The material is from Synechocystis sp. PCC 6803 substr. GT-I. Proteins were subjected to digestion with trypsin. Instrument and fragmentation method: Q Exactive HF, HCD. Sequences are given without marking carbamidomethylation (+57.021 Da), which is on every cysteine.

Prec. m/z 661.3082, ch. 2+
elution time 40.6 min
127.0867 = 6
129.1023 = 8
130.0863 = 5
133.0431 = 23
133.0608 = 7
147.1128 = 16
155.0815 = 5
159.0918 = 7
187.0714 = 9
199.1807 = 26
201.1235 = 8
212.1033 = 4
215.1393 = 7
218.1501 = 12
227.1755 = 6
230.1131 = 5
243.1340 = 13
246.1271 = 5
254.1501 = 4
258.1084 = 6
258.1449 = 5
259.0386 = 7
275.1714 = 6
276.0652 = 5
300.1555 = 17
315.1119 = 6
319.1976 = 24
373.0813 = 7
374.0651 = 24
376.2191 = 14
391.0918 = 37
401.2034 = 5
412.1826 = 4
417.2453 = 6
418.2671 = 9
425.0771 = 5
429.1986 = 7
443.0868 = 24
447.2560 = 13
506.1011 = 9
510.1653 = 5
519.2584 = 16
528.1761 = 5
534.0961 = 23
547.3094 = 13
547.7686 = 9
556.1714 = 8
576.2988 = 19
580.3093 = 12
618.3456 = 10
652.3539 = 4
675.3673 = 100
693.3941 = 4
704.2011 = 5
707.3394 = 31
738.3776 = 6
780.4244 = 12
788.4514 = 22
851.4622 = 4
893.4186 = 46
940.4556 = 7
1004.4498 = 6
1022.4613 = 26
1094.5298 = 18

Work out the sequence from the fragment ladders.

The precursor m/z of 661.3082 at charge 2+ translates to a neutral mass of 1320.602 Da.

Start at 19.018 (water plus a proton) and follow the y series from the C-terminus:
y1 147.1128: +128.0950 = K
y2 275.1714: +128.0586 = Q
y3 376.2191: +101.0477 = T
y4 447.2560: +71.0369 = A
y5 576.2988: +129.0428 = E
y6 707.3394: +131.0406 = M
y7 893.4186: +186.0792 = W
y8 1022.4613: +129.0427 = E
What remains between the final y ion and the whole peptide (MH+)? 299.15 = a gap that fits L/I + W (order open)

The b series goes from the N-terminus, and its starting value is a proton (1.007):
b ion 187.0714: +186.0641 = a gap that fits W, or A + D, or E + G (order open)
b ion 300.1555: +113.0841 = L/I
b ion 429.1986: +129.0431 = E

These singly charged ions give only part of the sequence: <gap 186.0641>LEWMEATQK. L stands for leucine or isoleucine, which have the same mass.

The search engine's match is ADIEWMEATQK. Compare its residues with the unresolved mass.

186.0641 = AD (calculated 186.064)
Calculated mass 1320.602 Da; observed 1320.602 Da.

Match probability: 0.99
Peaks accounted for:
129.10,y1-H2O
130.09,y1-NH3
147.11,y1
159.09,W immonium
187.07,b2
258.14,y2-NH3
275.17,y2
300.16,b3
376.22,y3
401.20,a4
429.20,b4
447.26,y4
576.30,y5
707.34,y6
893.42,y7
1004.45,y8-H2O
1022.46,y8